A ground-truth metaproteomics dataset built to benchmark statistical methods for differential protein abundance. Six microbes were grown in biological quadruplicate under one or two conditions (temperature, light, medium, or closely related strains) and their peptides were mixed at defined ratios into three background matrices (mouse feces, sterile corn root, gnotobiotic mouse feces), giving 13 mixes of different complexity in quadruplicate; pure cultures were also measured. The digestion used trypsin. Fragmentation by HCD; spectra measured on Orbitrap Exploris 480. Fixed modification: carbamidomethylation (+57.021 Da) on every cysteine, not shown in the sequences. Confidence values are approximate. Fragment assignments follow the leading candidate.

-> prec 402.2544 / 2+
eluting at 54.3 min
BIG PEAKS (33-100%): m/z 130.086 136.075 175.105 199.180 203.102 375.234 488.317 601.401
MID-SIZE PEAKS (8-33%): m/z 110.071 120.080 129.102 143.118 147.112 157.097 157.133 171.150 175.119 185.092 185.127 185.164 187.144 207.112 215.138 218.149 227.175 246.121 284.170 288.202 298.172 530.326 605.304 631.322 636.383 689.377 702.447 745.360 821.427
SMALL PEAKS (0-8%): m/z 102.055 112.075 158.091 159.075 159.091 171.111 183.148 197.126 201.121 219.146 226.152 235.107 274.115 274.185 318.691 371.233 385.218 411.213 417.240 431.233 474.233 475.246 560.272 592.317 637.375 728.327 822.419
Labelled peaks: {"y1": 175.119, "y2": 274.185, "y3": 375.234, "y4": 488.317, "y5": 601.401, "y6": 702.447, "b2": 203.102, "y1-NH3": 158.091, "b2-H2O": 185.092, "b3-H2O": 298.172, "a2": 175.105}
Best match: TTIITVR, 0.95
PTMs: none
Formula: C35H66N10O11
Calculated monoisotopic mass: 802.4913 Da
Matched intensity: 38%
Bonds covered: 6 of 6
Measured neutral mass: 802.494 Da